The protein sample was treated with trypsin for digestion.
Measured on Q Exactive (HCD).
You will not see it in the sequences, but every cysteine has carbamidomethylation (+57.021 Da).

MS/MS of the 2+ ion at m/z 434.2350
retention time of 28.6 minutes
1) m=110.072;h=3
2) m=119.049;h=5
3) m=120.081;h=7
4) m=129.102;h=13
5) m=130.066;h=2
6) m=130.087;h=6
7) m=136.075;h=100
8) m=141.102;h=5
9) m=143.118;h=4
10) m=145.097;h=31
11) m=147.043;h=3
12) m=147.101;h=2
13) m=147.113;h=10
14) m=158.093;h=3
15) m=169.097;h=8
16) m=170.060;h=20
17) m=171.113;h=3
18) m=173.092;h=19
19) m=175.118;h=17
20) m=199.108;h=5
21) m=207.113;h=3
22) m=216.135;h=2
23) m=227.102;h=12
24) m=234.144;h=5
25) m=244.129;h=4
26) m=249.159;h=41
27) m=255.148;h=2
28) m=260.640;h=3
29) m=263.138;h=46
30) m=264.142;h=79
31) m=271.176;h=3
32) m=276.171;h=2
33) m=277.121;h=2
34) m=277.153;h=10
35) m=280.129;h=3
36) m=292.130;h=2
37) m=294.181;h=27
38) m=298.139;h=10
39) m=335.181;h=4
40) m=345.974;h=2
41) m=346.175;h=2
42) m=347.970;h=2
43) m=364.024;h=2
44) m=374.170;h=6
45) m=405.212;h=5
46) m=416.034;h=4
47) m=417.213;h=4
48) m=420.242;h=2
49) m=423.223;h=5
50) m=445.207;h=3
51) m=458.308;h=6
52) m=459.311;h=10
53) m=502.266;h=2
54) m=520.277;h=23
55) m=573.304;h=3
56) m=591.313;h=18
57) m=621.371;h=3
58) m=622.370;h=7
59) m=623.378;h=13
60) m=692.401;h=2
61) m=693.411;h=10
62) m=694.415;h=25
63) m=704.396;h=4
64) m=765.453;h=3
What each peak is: [(147.11, "y1"), (294.18, "y2"), (423.22, "y3"), (520.28, "y4"), (260.64, "y4^2"), (591.31, "y5"), (704.40, "y6"), (277.15, "b2"), (129.10, "y1-H2O"), (130.09, "y1-NH3"), (276.17, "y2-H2O"), (405.21, "y3-H2O"), (502.27, "y4-H2O"), (573.30, "y5-H2O"), (249.16, "a2"), (280.13, "int(APE-H2O)"), (298.14, "int(APE)"), (374.17, "int(PEF)"), (445.21, "int(APEF)"), (120.08, "imm. F"), (136.08, "imm. Y")]
Suggested sequence: YLAPEFK
Confidence: very strong, 99%
Mods: none
Formula: C43H62N8O11
Calculated monoisotopic mass: 866.4538 Da
Error: +1.9 ppm
Backbone bonds with an ion: 6 of 6